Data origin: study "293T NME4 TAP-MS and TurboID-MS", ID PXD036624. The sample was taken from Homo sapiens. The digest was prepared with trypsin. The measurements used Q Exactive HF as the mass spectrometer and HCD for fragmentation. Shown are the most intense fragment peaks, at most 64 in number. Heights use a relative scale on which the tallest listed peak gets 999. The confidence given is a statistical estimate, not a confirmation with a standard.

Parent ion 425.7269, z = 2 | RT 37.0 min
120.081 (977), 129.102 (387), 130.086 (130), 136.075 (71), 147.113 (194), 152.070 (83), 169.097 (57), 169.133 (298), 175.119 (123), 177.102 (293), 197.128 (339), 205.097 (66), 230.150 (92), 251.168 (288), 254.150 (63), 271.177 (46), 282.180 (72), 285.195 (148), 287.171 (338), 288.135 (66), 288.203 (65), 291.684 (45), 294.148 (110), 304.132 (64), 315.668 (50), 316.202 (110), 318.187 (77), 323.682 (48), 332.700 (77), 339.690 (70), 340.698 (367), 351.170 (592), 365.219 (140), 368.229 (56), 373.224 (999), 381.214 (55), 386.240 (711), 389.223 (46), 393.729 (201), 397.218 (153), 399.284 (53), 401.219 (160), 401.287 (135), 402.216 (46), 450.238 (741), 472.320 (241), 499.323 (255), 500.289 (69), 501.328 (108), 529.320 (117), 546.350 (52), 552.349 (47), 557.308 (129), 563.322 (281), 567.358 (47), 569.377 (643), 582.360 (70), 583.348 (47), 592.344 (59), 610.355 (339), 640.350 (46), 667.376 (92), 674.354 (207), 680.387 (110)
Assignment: GFT(-h2o)LVGM(ox)K - 90%
Formula: C39H63N9O10S
Mass error: -3.1 ppm
Bond coverage: 7 of 7
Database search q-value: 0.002
Organism: Homo sapiens
Order taken from the database: none
Peak annotations:
- 120.081: imm F
- 129.102: y1-H2O
- 130.086: y1-NH3
- 147.113: y1
- 177.102: a2
- 205.097: b2
- 230.150: y2-CH4SO
- 287.171: y3-CH4SO
- 288.135: b3
- 291.684: y6-CH4SO 2+
- 294.148: y2
- 304.132: int. VGM(ox)
- 323.682: y6 2+
- 351.170: y3
- 365.219: y7-CH4SO 2+
- 373.224: a4
- 386.240: y4-CH4SO
- 393.729: precursor-CH4SO 2+
- 397.218: y7 2+
- 401.219: b4
- 450.238: y4
- 499.323: y5-CH4SO
- 500.289: b5
- 557.308: b6
- 563.322: y5
- 582.360: y6-CH4SO